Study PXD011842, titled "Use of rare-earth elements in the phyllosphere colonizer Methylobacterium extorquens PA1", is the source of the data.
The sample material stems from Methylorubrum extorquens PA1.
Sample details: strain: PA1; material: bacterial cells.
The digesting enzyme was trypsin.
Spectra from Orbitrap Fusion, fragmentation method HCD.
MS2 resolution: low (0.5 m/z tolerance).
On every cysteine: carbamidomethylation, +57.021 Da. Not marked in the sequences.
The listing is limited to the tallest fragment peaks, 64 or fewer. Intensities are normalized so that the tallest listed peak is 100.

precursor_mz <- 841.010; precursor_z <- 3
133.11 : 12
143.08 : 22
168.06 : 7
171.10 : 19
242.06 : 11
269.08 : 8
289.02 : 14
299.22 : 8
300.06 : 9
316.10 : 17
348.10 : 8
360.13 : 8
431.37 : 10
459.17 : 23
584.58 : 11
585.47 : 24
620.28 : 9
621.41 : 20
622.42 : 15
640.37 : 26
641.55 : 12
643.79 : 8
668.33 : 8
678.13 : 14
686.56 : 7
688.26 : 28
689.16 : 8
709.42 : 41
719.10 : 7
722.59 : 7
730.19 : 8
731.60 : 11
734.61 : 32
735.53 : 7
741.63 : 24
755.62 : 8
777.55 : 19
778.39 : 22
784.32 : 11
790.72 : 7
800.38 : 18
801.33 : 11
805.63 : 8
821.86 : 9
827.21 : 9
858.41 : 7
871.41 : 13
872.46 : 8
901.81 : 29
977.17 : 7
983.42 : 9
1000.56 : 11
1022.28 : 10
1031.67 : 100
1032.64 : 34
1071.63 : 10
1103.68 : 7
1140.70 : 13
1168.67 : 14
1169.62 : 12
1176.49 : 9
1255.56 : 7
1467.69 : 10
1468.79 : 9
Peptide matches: {"AVAGCPYSCSPDSPAEACPHCAR isolated at M+1": "leaning"}
Measured neutral mass: 2520.008 Da (M+1 peak)
Interpreted peaks: a2 at 143.08; b2 at 171.10; b3 at 242.06; b4 at 299.22; b7^2 at 360.13; b5 at 459.17; y5 at 640.37; y5+i at 641.55; y18^3 at 688.26; y13^2 at 734.61; y19^3 at 741.63; y21^3 at 784.32; y6 at 800.38; y6+i at 801.33; y7 at 871.41; y7+i at 872.46; y16^2 at 901.81; y8 at 1000.56; y18^2 at 1031.67; y9 at 1071.63; y10 at 1168.67; y10+i at 1169.62; y11 at 1255.56; y13 at 1467.69; y13+i at 1468.79